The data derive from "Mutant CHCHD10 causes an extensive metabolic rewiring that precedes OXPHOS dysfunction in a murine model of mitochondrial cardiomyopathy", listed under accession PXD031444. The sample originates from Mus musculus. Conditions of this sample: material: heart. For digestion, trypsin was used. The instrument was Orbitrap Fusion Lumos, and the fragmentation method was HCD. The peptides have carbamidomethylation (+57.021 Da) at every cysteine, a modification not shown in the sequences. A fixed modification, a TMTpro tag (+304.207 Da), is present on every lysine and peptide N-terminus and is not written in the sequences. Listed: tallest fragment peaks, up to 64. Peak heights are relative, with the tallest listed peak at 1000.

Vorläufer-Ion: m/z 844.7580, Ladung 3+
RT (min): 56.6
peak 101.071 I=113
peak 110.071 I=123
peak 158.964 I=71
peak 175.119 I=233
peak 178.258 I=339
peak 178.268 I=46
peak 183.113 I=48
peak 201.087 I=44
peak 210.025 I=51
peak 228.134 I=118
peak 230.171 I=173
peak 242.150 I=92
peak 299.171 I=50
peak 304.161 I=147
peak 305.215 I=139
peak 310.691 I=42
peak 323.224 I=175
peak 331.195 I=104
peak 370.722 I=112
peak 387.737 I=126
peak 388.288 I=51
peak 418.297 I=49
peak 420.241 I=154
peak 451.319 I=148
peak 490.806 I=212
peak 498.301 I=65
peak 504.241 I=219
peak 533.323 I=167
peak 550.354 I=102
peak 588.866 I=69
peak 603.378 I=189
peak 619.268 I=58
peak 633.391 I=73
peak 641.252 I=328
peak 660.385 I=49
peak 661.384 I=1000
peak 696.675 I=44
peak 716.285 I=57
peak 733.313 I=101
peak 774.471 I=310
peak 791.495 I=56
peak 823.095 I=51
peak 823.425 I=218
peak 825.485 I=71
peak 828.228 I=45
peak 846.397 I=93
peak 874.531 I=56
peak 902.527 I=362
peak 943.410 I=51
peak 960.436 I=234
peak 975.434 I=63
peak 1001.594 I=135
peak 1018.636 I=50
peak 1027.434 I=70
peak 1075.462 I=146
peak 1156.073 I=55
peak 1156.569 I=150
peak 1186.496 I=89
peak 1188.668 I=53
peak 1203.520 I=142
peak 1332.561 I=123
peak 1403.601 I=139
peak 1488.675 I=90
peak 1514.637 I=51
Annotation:
- 175.119: y(1)
- 304.161: y(2)
- 504.241: y(4)
- 619.268: y(5)
- 733.313: y(6)
- 846.397: y(7)
- 960.436: y(8)
- 1075.462: y(9)
- 1203.520: y(10)
- 1332.561: y(11)
- 1403.601: y(12)
- 420.241: b(1)
- 533.323: b(2)
- 661.384: b(3)
- 774.471: b(4)
- 902.527: b(5)
- 1001.594: b(6)
- 716.285: y(6)-NH3
- 943.410: y(8)-NH3
- 1186.496: y(10)-NH3
- 1514.637: y(13)-NH3
- 633.391: a(3)
- 874.531: a(5)
- 201.087: internal AE
- 228.134: internal QV
- 242.150: internal LQ
- 299.171: internal VQA
- 101.071: Q immonium
- 305.215: cleaved tag
Peptide: DLQLQVQAEQDNLNDAEER
Posterior probability: 0.99
Chemical formula: C98[13C]7H171N29[15N]2O41 | Mass error: +3.8 ppm | Matched intensity: 56% | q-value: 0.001 | Protein's organism: Mus musculus | Precursor neutral mass: 2531.252 Da | Stretches of unproven order: A16-E17